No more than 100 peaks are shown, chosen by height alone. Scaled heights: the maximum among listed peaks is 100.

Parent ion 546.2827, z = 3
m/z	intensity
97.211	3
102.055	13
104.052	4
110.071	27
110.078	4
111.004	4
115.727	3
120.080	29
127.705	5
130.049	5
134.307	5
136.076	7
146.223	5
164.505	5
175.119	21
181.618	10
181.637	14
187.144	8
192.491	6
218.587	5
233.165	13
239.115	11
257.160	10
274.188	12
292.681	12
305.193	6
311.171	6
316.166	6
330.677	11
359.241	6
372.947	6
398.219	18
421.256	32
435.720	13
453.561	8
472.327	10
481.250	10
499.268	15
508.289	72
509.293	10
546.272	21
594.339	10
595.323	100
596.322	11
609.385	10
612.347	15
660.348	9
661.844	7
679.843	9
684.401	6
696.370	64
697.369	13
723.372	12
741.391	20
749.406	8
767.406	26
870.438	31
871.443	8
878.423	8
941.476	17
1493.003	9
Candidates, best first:
1) FLHTLEEATSSFVR, probability 99%
PTMs: none | Chemical formula: C74H113N19O23 | Cleavages seen: 11 of 13 | Precursor neutral mass: 1635.826 Da | Residues the ladder does not order: F1-H3
What each peak is: 102.055 Imm-E, 110.071 Imm-H, 120.080 Imm-F, 175.119 y1, 233.165 a2, 239.115 int HT, 257.160 y2-NH3, 274.188 y2, 398.219 b3, 421.256 y3, 435.720 b7^2, 499.268 b4, 508.289 y4, 509.293 y4+i, 594.339 b5-H2O, 595.323 y5, 596.322 y5+i, 612.347 b5, 679.843 y12-H2O^2, 696.370 y6, 697.369 y6+i, 741.391 b6, 767.406 y7, 870.438 b7, 871.443 b7+i, 941.476 b8

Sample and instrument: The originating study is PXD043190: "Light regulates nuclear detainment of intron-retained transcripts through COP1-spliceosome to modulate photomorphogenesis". Source organism: Arabidopsis thaliana. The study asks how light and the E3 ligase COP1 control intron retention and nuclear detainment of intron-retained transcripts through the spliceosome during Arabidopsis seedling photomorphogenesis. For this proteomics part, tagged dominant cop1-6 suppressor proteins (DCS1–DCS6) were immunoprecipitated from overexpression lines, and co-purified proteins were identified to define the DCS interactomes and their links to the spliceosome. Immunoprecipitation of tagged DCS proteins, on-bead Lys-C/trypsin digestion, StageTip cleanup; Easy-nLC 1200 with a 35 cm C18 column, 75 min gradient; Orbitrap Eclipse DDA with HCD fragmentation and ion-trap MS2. Sample details: genotype: DCS3 overexpression (HA tag); treatment: immunoprecipitation bait DCS3 (HA tag). Proteolysis was carried out with trypsin. Spectra were acquired by HCD fragmentation.